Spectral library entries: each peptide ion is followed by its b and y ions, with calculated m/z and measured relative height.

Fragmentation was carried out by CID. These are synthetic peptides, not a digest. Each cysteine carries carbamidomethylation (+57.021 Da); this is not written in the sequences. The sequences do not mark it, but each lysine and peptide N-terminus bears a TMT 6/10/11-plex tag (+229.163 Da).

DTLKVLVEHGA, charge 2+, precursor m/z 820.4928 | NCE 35
284.135|800 (y3)
345.197|2100 (b1)
413.178|500 (y4)
446.245|200 (b2)
508.331|1300 (b5(2+))
512.246|400 (y5)
559.329|400 (b3)
564.873|3101 (b6(2+))
597.874|100 (y9(2+))
614.407|3899 (b7(2+))
625.330|800 (y6)
648.398|1600 (y10(2+))
678.929|10000 (b8(2+))
724.399|800 (y7)
747.458|7700 (b9(2+))
775.969|8101 (b10(2+))
916.587|900 (b4)
1015.655|1500 (b5)
1081.657|500 (y8)
1128.739|1899 (b6)
1194.741|200 (y9)
1227.808|2300 (b7)
1295.788|1400 (y10)
1356.850|2400 (b8)

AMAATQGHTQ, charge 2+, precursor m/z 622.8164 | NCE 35
248.124|500 (y2)
301.207|400 (b1)
385.183|300 (y3)
407.196|200 (y8(2+))
432.248|200 (b2)
442.204|300 (y4)
499.258|4399 (b8(2+))
503.285|400 (b3)
549.782|10000 (b9(2+))
570.263|300 (y5)
574.322|800 (b4)
671.311|300 (y6)
675.370|600 (b5)
742.348|200 (y7)
803.428|1100 (b6)
813.385|200 (y8)
860.450|2100 (b7)
944.425|400 (y9)
997.509|900 (b8)
1098.556|300 (b9)

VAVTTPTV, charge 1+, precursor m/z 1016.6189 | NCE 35
316.187|100 (y3)
329.239|800 (b1)
400.276|1899 (b2)
499.344|3000 (b3)
600.392|3501 (b4)
688.388|200 (y7)
701.440|10000 (b5)
899.540|2000 (b7)

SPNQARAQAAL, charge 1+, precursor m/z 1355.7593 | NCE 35
528.298|1494 (b3)
629.373|1494 (y6)
656.357|3562 (b4)
700.410|2069 (y7)
727.394|3562 (b5)
828.469|2184 (y8)
883.495|5059 (b6)
942.512|690 (y9)
954.532|4712 (b7)
1039.564|8623 (y10)
1082.590|3562 (b8)
1153.628|3103 (b9)
1224.665|10000 (b10)

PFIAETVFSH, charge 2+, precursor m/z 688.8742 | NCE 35
243.109|2000 (y2)
390.177|3000 (y3)
474.291|800 (b2)
489.246|700 (y4)
587.375|2500 (b3)
590.293|1600 (y5)
658.413|2500 (b4)
719.336|300 (y6)
787.455|3899 (b5)
790.373|1000 (y7)
888.503|4600 (b6)
903.457|400 (y8)
987.571|8301 (b7)
1050.526|200 (y9)
1134.640|10000 (b8)
1221.672|8701 (b9)